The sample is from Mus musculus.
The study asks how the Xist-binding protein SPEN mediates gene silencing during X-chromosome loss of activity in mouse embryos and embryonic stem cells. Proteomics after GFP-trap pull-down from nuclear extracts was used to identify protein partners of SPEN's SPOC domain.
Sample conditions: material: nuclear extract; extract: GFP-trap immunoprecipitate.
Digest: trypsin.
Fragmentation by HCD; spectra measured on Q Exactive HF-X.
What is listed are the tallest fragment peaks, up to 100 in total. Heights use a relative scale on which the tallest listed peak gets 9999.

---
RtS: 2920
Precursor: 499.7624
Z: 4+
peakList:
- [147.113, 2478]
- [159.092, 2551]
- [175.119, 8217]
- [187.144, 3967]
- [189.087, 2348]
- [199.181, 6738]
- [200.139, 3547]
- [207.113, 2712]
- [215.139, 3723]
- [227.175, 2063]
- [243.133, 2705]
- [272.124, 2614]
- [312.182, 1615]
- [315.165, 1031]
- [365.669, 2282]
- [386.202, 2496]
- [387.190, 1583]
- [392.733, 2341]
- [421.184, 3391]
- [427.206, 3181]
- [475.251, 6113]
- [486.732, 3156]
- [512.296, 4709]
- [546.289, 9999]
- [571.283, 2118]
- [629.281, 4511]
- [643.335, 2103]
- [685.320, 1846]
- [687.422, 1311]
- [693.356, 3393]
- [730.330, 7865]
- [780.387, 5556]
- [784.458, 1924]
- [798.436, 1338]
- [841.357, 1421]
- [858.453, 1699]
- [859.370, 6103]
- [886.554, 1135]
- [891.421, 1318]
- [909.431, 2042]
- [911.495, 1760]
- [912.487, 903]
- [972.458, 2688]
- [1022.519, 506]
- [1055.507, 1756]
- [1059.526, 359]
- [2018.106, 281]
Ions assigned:
y1: 175.119
a2: 199.181
b2: 227.175
int KGE: 315.165
y6^2+: 365.669
int KGEA: 386.202
y7-H2O^2+: 421.184
y3: 427.206
y8^2+: 486.732
y5: 629.281
y6: 730.330
y7-H2O: 841.357
y7: 859.370
b9: 911.495
y8: 972.458
Best hit: LIKGEAGQNLLETMAHDR (prob. 0.90)
PTMs: none | Formula: C84H142N26O28S | Error: -0.1 ppm | Share of listed intensity explained: 41% | Bonds covered: 8 of 17 | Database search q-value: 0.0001 | Protein match: E3 SUMO-protein ligase RanBP2 (Ranbp2, Q9ERU9) | Species: Mus musculus | Precursor neutral mass: 1995.020 Da | Residues the ladder does not order: K3-N9, M14-A15, H16-D17